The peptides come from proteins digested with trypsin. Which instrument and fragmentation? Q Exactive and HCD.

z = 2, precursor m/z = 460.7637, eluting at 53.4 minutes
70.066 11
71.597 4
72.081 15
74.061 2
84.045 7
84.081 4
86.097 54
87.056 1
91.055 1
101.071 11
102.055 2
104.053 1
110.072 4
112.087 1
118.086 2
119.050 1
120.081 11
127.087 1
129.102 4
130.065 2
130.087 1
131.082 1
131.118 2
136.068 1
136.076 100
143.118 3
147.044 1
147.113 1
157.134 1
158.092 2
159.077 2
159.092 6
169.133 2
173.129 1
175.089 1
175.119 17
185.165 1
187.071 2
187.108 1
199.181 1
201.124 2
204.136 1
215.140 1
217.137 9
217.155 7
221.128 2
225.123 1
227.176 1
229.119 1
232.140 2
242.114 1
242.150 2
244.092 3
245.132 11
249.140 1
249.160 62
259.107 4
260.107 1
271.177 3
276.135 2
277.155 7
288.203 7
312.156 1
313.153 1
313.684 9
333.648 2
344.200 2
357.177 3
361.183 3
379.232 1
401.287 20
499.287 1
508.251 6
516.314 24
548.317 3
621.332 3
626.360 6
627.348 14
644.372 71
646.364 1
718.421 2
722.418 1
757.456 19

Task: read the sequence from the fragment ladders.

The neutral mass of the precursor (m/z 460.7637, 2+) is 919.513 Da.

y ladder from the C-terminus, baseline water + proton = 19.018:
y1 175.119: +156.101 = R
y2 288.203: +113.084 = L/I
y3 401.287: +113.084 = L/I
y4 516.314: +115.027 = D
y5 644.372: +128.058 = Q
y6 757.456: +113.084 = L/I
Taking the last y ion from MH+ leaves 163.06 = Y

The spectrum matches YLQDILR, whose calculated mass is 919.513 Da. Caveat: nothing in these steps tells L from I.

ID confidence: 0.99
What each peak is:
immonium Q-NH3 84.045
immonium L/I 86.097
immonium Q 101.071
immonium R-NH3 112.087
immonium Y 136.076
y(1)-NH3 158.092
y(1) 175.119
int(IL-CO) 199.181
int(DI-CO) 201.124
int(IL) 227.176
int(DI) 229.119
int(LQ) 242.150
int(QD) 244.092
a(2) 249.160
y(2)-NH3 271.177
b(2) 277.155
y(2) 288.203
y(5)-H2O++ 313.684
int(LQD) 357.177
y(6)++ 379.232
y(3) 401.287
y(4)-NH3 499.287
y(4) 516.314
y(5)-H2O 626.360
y(5)-NH3 627.348
y(5) 644.372
y(6) 757.456